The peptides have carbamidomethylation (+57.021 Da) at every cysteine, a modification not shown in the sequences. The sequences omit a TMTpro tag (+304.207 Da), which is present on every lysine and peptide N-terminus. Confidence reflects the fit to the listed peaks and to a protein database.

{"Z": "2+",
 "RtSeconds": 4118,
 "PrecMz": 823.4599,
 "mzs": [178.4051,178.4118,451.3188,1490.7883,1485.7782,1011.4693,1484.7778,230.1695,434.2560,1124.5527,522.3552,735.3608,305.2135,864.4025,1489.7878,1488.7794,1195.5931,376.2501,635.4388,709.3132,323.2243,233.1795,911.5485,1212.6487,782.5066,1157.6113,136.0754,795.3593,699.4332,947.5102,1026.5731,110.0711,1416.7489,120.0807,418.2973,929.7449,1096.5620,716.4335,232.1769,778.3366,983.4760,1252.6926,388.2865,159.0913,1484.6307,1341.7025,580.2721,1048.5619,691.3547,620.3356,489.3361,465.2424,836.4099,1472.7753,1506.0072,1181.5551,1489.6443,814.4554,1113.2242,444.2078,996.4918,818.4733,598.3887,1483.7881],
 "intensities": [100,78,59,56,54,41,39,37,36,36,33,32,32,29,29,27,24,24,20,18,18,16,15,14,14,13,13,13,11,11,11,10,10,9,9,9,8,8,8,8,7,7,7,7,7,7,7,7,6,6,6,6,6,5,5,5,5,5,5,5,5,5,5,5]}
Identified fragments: y1 at 451.3188, y2 at 522.3552, y3 at 635.4388, y4 at 782.5066, y5 at 911.5485, y6 at 1026.5731, y7 at 1212.6487, b1 at 434.2560, b2 at 620.3356, b3 at 735.3608, b4 at 864.4025, b5 at 1011.4693, b6 at 1124.5527, b7 at 1195.5931, a4 at 836.4099, a5 at 983.4760, a6 at 1096.5620, p-H2O++ at 814.4554, immonium F at 120.0807, immonium W at 159.0913, cleaved tag at 305.2135
Candidate peptides:
#1 EWDEFLAK (99%)
Mods: only the fixed ones; Formula: C65[13C]14H118N12[15N]4O21; Calculated monoisotopic mass: 1644.9009 Da; Explained intensity: 38%; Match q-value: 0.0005; Protein: Chromatin assembly factor 1 subunit A (CHAF1A, Q13111); Location: 667-674; Species: Homo sapiens; Precursor neutral mass: 1644.905 Da; Order taken from the database: none

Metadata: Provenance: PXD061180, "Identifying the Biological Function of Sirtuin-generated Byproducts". The origin of the sample is Homo sapiens. Experimental condition: strain: HCT116; material: cell lysate; extract: soluble fraction after 48-58 °C heat gradient; multiplexed treatments: water control, O-acetyl-ADP-ribose, ADP-ribose, nicotinamide, NAD, AMP (1 mM each). Peptides were generated by digestion with trypsin. Data were collected with HCD fragmentation on Orbitrap Fusion Lumos.